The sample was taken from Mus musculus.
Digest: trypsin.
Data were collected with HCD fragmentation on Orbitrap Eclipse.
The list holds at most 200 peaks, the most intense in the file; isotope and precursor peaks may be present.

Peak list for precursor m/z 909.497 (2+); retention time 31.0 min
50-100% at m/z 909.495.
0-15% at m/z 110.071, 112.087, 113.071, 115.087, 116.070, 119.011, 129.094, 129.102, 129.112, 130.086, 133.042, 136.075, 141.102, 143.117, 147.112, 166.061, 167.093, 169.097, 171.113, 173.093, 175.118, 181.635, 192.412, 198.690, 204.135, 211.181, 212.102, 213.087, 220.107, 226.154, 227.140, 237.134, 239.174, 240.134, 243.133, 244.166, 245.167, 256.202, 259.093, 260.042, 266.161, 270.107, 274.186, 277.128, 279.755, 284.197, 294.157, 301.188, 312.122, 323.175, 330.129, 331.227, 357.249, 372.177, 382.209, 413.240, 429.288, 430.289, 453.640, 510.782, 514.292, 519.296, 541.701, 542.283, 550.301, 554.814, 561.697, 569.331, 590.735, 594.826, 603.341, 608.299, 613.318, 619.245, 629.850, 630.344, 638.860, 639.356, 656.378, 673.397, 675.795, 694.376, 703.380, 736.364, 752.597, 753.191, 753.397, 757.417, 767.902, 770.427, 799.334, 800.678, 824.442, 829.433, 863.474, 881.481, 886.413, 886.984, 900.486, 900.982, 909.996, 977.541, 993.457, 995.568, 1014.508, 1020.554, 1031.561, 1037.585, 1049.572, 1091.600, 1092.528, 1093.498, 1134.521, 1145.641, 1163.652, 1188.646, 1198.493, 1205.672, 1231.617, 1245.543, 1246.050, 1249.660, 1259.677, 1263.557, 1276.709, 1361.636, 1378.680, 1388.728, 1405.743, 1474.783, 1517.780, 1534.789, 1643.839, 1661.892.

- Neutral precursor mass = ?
  Applying (m/z − 1.00728) × 2 yields 1816.979 Da.

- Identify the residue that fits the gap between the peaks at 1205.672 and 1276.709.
  The gap is 71.037, which matches alanine (A), residue mass 71.037.

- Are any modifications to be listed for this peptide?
  Yes, the following: carbamidomethylation on the N-terminus.

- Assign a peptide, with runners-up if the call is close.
  (+57.02)-IIEEAPAPGINPEVRR, probable, 90%

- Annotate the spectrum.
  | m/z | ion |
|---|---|
| 112.087 | Imm-R-NH3 |
| 129.112 | Imm-R |
| 141.102 | int AP-CO |
| 143.117 | a1 |
| 169.097 | int AP |
| 171.113 | b1 |
| 175.118 | y1 |
| 212.102 | int NP |
| 240.134 | int APA |
| 243.133 | int IE |
| 256.202 | a2 |
| 259.093 | int EE |
| 284.197 | b2 |
| 312.122 | int EEA-H2O |
| 330.129 | int EEA |
| 372.177 | int IEE |
| 382.209 | int PGIN |
| 413.240 | b3 |
| 430.289 | y3 |
| 510.782 | y9-NH3++ |
| 519.296 | y9++ |
| 542.283 | b4 |
| 550.301 | int PAPGIN |
| 554.814 | y10++ |
| 594.826 | y11-NH3++ |
| 603.341 | y11++ |
| 608.299 | int PGINPE |
| 613.318 | b5 |
| 629.850 | y12-H2O++ |
| 630.344 | y12-NH3++ |
| 638.860 | y12++ |
| 639.356 | y12++ iso1 |
| 656.378 | y5 |
| 694.376 | y13-H2O++ |
| 703.380 | y13++ |
| 753.397 | y6-NH3 |
| 767.902 | y14++ |
| 770.427 | y6 |
| 824.442 | y15++ |
| 900.486 | parent-H2O++ |
| 900.982 | parent-H2O++ iso1 |
| 909.495 | parent++ |
| 909.996 | parent++ iso1 |
| 1020.554 | y9-NH3 |
| 1037.585 | y9 |
| 1091.600 | y10-NH3 |
| 1188.646 | y11-NH3 |
| 1205.672 | y11 |
| 1259.677 | b12 |
| 1276.709 | y12 |
| 1405.743 | y13 |
| 1517.780 | y14-NH3 |
| 1534.789 | y14 |